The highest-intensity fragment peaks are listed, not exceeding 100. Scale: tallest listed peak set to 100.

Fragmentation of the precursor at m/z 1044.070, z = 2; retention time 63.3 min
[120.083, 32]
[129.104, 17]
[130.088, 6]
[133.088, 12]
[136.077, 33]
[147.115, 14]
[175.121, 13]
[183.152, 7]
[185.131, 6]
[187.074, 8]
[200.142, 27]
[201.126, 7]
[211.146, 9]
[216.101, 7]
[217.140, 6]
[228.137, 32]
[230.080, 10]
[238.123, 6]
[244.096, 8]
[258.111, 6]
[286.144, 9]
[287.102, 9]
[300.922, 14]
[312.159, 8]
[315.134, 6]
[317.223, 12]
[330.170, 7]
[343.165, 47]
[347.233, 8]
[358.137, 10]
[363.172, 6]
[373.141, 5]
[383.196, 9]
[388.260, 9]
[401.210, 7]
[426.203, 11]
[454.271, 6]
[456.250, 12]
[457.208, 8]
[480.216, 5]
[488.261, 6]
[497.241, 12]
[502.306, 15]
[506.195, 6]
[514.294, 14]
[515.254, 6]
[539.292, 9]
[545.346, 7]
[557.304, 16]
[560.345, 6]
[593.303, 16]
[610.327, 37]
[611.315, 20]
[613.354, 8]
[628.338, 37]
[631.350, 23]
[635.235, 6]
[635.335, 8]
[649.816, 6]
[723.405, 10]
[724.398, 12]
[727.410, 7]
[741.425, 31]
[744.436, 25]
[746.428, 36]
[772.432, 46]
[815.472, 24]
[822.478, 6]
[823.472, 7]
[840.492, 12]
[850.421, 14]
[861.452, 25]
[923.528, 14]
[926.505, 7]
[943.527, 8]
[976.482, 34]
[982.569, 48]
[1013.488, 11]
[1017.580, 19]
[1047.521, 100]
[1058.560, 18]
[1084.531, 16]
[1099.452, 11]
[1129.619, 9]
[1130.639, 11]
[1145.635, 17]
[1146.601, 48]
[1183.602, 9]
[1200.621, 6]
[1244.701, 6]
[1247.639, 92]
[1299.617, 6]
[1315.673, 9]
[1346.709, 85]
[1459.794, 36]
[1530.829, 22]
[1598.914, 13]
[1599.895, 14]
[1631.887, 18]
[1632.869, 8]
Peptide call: NIDLTAIVTVADDGGSSGLLR
Estimated confidence: 99%
Mods: none | Theoretical neutral mass: 2086.0906 Da | Matched intensity: 51% | Bonds covered: 13 of 20 | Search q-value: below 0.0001 | Neutral mass: 2086.125 Da | Residues the ladder does not order: N1-I2, T9-V10, G14-S16, S17-L20
Peaks accounted for: {"175.121": "y1", "185.131": "int(AI)", "187.074": "int(AD)", "200.142": "a2", "201.126": "int(VT)", "228.137": "b2", "230.080": "int(DGG)", "286.144": "int(VAD)", "312.159": "int(DLT-H2O)", "330.170": "int(DLT)", "343.165": "b3", "401.210": "int(DLTA)", "456.250": "b4", "515.254": "y11-H2O²⁺", "539.292": "b5-H2O", "545.346": "y5", "557.304": "b5", "610.327": "b6-H2O", "611.315": "b6-NH3", "628.338": "b6", "724.398": "b7-NH3", "741.425": "b7", "746.428": "y8", "822.478": "b8-H2O", "823.472": "b8-NH3", "840.492": "b8", "861.452": "y9", "923.528": "b9-H2O", "976.482": "y10", "1047.521": "y11", "1247.639": "y13", "1346.709": "y14", "1459.794": "y15", "1530.829": "y16", "1631.887": "y17"}

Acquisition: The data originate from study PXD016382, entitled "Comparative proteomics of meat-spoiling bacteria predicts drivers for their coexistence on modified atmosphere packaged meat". Sample conditions: material: bacterial cells; medium: meat simulation medium; time: exponential growth phase. The protease here was trypsin. Fragment spectra were generated by HCD and measured on Q Exactive HF-X.